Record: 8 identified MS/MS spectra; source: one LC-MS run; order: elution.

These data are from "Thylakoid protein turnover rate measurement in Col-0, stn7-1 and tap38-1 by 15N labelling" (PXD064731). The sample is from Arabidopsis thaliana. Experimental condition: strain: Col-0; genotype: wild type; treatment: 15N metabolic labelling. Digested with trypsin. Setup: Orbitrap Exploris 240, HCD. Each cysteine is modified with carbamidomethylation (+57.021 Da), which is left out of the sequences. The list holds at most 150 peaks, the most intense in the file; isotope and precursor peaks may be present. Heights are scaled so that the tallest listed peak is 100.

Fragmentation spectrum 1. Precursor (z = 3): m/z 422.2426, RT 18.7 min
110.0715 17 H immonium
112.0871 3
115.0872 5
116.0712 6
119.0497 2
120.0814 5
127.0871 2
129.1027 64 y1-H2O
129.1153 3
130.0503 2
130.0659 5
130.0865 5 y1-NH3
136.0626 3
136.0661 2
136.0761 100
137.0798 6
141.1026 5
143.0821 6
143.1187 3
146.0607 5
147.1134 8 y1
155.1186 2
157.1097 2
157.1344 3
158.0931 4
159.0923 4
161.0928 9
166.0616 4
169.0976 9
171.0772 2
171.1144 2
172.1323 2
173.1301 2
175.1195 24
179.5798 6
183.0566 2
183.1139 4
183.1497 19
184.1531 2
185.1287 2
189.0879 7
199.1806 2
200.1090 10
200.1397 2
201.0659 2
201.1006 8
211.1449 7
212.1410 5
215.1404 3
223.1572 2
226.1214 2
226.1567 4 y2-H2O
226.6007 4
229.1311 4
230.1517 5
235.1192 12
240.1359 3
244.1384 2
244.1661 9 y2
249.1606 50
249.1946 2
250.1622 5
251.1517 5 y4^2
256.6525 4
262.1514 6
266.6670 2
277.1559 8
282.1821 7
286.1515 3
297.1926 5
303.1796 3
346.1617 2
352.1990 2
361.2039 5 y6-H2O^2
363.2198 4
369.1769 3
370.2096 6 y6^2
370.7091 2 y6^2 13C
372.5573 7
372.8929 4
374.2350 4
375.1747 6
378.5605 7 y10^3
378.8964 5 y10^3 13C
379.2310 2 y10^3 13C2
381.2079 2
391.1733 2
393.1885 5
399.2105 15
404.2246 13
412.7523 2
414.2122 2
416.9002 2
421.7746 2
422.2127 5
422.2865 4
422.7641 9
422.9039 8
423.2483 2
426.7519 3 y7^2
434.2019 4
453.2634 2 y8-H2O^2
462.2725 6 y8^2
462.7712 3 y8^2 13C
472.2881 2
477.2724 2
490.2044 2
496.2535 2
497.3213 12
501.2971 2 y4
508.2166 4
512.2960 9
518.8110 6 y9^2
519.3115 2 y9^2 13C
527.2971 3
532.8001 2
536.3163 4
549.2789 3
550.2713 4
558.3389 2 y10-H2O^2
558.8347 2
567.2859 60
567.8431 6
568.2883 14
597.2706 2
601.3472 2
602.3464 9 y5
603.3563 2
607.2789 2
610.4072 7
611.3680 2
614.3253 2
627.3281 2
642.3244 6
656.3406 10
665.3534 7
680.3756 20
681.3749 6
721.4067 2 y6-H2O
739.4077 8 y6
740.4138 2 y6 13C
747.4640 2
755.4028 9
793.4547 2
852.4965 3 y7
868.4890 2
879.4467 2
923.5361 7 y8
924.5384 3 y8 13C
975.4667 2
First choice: MPIAIHTEKPK (confidence 90%)

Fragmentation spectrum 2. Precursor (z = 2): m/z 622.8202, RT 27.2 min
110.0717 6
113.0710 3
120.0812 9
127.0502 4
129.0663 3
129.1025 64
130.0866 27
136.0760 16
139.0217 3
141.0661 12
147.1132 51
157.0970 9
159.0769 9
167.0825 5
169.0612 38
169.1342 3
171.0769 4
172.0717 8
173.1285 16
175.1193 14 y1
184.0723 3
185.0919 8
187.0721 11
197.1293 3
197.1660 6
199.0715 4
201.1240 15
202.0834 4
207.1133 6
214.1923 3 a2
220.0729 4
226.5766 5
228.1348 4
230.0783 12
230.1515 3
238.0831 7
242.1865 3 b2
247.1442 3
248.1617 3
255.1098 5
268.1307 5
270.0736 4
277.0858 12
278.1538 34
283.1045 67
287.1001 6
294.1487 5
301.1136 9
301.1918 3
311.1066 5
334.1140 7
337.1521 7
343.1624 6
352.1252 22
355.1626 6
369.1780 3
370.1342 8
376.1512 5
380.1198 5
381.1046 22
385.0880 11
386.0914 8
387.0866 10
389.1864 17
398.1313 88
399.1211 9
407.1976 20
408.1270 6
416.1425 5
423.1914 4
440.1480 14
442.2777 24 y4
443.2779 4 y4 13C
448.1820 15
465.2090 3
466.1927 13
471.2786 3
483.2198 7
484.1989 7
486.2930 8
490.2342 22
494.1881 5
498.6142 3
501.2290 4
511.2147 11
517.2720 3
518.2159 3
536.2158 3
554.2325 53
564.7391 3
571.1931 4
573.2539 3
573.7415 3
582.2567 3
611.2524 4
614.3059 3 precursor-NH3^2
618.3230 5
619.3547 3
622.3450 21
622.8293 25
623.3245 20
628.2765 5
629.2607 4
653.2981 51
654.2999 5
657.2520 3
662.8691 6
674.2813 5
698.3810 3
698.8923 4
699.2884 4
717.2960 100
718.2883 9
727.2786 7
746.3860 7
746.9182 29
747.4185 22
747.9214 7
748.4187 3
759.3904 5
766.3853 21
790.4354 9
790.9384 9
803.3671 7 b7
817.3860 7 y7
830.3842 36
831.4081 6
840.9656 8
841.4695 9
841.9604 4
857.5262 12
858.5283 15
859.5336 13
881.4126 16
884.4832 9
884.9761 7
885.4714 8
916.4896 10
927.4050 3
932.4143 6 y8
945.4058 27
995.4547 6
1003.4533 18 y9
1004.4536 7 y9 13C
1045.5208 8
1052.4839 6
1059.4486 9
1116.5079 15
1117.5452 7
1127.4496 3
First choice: KLADMEDPIGR (confidence 90%)

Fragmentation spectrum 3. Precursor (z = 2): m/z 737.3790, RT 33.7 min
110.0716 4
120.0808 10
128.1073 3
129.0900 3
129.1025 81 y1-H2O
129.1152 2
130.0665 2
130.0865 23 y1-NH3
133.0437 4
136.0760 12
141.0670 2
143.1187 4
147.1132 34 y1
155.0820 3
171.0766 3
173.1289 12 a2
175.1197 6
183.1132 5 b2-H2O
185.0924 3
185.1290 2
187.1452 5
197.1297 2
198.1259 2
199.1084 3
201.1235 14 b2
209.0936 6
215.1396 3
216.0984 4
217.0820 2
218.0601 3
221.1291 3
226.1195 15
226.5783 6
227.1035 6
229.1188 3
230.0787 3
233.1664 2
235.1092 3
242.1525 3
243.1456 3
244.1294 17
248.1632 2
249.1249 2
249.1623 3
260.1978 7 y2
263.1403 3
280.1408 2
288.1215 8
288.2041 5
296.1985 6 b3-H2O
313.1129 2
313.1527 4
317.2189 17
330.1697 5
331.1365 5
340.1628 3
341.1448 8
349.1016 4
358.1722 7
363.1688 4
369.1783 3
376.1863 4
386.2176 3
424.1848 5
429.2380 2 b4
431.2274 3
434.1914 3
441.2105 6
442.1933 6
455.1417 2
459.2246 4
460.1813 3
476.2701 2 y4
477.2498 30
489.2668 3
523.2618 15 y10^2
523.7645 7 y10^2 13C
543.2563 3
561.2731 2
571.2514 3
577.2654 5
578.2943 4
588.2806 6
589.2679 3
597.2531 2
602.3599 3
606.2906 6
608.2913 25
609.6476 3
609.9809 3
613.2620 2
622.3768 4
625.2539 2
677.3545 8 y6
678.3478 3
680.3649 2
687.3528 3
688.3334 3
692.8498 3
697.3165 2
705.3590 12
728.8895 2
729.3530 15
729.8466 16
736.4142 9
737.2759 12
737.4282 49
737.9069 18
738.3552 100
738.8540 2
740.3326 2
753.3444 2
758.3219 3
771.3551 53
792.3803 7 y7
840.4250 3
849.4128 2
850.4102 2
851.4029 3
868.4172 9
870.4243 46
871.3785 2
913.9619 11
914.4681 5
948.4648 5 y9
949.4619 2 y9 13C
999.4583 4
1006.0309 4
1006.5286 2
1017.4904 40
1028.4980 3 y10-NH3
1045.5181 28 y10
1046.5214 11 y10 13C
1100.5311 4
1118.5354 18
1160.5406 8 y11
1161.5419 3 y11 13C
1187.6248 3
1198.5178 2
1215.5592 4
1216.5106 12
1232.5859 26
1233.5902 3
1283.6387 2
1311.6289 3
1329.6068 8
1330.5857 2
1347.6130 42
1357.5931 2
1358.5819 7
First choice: VTIDPGVDNSDTLK (confidence 99%)

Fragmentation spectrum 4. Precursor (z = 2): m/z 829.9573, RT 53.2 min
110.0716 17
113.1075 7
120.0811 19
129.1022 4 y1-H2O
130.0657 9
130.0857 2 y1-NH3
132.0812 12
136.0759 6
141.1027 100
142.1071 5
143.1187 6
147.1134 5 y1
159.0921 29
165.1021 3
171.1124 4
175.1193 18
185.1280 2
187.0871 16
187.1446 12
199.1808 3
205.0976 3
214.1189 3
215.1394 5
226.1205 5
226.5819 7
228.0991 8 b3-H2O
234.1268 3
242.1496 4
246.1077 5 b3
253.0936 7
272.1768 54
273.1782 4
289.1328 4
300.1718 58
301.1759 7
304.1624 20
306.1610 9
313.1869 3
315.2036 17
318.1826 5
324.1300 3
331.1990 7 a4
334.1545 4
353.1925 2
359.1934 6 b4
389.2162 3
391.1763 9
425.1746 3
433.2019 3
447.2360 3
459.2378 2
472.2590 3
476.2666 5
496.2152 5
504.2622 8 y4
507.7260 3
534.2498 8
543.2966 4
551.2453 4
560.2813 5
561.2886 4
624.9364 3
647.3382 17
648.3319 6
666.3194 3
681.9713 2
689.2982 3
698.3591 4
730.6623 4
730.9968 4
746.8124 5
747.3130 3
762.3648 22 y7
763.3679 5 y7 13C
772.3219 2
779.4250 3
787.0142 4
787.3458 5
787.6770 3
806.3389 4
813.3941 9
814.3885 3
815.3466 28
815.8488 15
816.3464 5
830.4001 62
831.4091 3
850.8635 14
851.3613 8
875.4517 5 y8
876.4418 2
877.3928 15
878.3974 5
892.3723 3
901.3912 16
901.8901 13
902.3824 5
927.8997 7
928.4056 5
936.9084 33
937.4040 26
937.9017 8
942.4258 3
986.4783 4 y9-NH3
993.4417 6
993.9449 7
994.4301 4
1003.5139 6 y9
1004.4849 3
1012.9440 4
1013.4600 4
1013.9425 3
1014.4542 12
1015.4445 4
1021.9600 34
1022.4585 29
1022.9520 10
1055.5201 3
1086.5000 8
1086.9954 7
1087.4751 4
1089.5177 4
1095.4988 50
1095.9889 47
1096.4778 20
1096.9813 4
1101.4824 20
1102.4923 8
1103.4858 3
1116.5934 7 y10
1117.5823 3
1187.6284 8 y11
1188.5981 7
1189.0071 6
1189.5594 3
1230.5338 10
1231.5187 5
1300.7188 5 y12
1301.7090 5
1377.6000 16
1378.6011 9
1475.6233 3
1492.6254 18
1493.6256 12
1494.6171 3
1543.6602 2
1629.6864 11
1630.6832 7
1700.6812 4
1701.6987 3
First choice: STGIIAIQLNSGDELK (confidence 90%)

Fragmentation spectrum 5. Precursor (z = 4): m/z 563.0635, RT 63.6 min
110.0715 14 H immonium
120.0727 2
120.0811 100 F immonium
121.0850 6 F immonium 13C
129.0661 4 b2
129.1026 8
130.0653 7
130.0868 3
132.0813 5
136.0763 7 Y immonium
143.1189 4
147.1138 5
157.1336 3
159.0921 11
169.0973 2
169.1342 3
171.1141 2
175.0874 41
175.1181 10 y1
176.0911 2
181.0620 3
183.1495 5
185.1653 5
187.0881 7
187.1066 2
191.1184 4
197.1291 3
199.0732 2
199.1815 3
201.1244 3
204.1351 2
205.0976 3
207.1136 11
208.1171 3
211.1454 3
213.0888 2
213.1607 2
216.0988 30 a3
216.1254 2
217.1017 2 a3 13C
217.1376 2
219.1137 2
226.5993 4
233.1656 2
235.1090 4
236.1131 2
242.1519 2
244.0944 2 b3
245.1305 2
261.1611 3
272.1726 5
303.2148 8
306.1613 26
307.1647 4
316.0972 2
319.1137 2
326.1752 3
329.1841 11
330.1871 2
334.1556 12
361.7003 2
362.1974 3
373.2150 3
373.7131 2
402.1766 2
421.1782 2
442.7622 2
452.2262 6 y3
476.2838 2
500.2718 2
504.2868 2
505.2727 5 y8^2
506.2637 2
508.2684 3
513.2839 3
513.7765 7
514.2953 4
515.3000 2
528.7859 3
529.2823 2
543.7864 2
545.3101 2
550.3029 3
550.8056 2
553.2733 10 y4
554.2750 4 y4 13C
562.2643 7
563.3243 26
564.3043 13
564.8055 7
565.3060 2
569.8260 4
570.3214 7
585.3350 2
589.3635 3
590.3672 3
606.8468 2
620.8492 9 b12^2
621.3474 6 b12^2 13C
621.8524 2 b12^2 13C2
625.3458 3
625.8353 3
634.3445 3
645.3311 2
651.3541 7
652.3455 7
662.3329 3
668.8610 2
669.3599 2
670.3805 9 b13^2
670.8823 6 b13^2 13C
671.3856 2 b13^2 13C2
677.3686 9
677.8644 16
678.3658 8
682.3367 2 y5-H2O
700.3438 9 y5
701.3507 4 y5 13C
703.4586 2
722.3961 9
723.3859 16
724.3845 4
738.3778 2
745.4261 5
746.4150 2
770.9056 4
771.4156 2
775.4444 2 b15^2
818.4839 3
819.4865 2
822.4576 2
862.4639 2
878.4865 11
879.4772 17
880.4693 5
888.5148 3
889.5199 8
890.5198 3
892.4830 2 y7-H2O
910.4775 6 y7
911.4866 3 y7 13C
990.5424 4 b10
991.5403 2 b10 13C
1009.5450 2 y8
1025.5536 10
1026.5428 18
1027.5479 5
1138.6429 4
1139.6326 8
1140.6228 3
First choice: AGDLVHQIGVHIVPIFTNYR (confidence 90%)
Probably mixed in: FWSQIFGVAFSNKR [z=3] - 303.2148 y2, 334.1556 b2, 504.2868 y4, 651.3541 y5, 662.3329 b5, 722.3961 y6, 878.4865 y8, 1025.5536 y9, 1138.6429 y10

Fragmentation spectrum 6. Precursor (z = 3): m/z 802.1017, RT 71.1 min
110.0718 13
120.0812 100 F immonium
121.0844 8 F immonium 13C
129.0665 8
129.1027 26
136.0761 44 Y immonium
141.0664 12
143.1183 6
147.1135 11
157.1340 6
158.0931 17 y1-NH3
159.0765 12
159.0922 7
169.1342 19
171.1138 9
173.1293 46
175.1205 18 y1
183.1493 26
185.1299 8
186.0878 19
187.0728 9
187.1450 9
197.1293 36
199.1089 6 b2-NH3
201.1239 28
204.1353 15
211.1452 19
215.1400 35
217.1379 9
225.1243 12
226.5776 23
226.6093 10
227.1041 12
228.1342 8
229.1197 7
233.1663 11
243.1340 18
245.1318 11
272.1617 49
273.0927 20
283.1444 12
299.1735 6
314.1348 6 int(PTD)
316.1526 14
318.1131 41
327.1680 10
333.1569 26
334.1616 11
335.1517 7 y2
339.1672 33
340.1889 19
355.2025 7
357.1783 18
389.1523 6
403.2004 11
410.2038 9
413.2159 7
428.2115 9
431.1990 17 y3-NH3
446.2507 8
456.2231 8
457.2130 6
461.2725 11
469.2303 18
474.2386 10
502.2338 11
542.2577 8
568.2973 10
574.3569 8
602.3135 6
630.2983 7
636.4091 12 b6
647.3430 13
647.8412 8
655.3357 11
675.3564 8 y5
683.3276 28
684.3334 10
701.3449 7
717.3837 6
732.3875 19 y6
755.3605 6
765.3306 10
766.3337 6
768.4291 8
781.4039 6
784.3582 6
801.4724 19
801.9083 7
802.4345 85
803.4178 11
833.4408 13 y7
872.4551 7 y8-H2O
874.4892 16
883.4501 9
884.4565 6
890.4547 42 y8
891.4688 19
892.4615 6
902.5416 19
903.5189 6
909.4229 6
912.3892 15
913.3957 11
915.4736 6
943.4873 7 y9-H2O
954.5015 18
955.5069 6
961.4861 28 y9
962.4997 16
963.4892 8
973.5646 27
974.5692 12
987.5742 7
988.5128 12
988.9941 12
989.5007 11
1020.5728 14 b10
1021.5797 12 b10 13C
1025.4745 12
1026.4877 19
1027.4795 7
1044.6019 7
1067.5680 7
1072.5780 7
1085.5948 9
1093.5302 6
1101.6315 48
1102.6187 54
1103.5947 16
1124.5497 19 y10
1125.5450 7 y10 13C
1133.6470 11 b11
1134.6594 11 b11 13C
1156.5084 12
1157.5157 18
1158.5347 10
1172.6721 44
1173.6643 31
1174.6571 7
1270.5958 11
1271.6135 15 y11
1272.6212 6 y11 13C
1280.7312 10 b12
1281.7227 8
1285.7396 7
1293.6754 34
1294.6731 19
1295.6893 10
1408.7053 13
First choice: KSPLPIPTDAIFYAGTGNLLCR (confidence 99%)
Probably mixed in: NAFLMLFTCAEER [z=2] - 186.0878 b2, 333.1569 b3, 912.3892 y7, 1025.4745 y8, 1156.5084 y9

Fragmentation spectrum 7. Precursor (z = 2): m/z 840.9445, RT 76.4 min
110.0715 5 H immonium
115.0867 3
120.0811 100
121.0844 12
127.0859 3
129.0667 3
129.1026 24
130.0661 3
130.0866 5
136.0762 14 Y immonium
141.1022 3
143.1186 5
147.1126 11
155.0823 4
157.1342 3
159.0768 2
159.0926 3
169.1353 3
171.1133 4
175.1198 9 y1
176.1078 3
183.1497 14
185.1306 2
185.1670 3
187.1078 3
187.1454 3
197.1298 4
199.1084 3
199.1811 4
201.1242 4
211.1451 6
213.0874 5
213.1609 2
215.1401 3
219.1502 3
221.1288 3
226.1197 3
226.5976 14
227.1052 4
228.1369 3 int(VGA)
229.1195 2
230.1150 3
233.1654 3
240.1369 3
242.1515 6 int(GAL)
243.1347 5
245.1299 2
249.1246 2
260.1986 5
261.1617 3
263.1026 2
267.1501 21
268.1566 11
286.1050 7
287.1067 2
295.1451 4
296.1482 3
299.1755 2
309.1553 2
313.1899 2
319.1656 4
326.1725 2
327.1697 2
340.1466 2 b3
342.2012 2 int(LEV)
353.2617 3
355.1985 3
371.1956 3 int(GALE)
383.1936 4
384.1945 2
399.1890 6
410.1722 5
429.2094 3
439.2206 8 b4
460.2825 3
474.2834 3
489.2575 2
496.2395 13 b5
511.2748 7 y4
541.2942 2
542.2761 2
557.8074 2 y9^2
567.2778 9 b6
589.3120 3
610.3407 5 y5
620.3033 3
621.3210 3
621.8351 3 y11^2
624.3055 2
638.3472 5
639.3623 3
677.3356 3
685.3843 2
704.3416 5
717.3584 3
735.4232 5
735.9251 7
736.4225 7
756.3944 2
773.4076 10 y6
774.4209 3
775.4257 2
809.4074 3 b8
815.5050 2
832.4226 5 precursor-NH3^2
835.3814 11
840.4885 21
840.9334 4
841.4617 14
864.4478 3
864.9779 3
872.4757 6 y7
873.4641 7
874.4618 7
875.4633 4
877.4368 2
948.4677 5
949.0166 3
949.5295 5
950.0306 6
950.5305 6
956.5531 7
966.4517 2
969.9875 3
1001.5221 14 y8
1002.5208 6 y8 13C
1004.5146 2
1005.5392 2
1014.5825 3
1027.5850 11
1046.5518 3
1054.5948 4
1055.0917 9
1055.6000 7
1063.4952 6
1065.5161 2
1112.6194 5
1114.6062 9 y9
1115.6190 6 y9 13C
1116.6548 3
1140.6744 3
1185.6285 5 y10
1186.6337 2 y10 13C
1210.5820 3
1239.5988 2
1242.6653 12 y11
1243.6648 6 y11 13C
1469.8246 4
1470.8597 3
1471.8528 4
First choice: [Gln->pyro-Glu]-QDLVGALEVYVHQAR (confidence 99%)

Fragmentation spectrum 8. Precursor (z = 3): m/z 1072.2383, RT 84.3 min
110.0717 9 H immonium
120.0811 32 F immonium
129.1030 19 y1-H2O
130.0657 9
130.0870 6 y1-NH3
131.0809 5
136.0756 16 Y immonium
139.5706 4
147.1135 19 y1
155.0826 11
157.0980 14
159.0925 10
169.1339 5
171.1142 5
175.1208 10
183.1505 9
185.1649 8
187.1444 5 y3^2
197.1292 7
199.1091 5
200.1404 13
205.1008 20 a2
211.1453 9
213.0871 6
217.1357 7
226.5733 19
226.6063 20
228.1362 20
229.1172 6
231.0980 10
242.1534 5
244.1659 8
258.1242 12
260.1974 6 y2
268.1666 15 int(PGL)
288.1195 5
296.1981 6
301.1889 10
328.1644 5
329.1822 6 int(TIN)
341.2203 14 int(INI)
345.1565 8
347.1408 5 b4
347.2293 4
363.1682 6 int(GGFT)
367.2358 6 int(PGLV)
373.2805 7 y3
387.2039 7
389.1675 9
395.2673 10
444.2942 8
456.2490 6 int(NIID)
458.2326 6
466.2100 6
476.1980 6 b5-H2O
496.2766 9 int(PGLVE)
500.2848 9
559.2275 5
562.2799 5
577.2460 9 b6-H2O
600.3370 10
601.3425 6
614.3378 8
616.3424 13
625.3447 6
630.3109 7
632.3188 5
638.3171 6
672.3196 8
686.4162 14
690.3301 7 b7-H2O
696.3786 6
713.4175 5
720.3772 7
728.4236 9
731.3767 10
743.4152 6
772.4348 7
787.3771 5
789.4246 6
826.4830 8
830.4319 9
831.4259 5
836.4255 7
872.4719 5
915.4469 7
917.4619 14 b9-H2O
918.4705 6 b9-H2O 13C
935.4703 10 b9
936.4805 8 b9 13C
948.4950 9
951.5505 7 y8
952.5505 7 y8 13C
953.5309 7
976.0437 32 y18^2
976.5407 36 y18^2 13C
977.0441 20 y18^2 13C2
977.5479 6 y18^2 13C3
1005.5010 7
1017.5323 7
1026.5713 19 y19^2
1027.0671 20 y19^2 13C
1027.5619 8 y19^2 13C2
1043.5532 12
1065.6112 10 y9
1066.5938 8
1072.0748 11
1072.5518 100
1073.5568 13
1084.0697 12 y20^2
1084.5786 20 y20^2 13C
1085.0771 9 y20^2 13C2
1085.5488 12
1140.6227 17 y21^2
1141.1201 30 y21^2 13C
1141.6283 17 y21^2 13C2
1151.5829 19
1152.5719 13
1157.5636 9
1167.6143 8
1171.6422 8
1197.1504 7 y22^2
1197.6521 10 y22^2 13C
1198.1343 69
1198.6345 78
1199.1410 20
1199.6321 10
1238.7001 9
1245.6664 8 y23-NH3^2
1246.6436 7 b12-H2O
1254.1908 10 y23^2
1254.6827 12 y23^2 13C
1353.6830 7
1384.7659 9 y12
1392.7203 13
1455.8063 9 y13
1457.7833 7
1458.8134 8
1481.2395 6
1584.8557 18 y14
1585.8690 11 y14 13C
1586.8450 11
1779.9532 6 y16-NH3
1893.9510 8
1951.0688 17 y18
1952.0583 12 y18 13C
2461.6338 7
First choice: TMGGFTINIIDTPGLVEAGYVNHQALELIK (confidence 90%)